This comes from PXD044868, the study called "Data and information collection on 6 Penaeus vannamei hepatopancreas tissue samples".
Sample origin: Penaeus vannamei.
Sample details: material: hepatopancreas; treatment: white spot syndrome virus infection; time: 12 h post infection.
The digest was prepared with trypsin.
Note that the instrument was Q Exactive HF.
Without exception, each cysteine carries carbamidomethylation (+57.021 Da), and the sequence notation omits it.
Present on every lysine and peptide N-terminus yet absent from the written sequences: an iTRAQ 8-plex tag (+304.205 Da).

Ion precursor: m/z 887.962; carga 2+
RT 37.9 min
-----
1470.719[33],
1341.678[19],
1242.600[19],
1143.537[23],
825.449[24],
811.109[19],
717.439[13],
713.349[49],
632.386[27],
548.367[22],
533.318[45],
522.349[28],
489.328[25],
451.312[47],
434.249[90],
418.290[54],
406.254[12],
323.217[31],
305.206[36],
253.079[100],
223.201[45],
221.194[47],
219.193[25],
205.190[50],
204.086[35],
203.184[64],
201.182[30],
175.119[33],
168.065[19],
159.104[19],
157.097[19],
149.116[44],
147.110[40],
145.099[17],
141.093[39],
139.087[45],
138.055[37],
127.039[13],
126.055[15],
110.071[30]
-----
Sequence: EVVW[Oxidation]IDCGIHAR
Certainty: 0.40
Not ruled out: nothing close
Neutral mass: 1773.909 Da
Peak annotations:
110.071  immonium H
175.119  y1
406.254  a1
434.249  b1
533.318  b2
632.386  b3
713.349  y6
1143.537  y9
1242.600  y10
1341.678  y11